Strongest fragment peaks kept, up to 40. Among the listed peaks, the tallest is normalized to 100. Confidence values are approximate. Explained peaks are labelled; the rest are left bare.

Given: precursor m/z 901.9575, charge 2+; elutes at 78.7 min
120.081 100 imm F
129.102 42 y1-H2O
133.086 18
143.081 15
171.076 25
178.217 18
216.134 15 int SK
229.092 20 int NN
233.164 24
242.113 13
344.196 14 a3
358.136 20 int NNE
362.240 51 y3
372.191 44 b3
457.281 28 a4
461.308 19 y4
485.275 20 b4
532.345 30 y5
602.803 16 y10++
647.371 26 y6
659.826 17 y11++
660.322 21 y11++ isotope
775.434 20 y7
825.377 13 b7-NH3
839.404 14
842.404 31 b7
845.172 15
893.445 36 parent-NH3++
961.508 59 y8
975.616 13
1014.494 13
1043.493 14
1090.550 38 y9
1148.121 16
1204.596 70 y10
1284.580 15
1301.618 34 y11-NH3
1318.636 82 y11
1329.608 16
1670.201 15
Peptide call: [Gln->pyro-Glu]-QLFINNEWQDAVSKK (99%)
Modifications: cyclisation to pyroglutamate on the N-terminus | Elemental formula: C82H123N21O25 | Precursor mass error: +0.3 ppm | Explained intensity: 78% | Observed mass: 1801.900 Da

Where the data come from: Source species: Homo sapiens. The sample: extract: HLA-I bound peptides (immunoprecipitation). The peptides were measured without protease digestion. For these measurements the instrument was Orbitrap Fusion Lumos and fragmentation was done by HCD.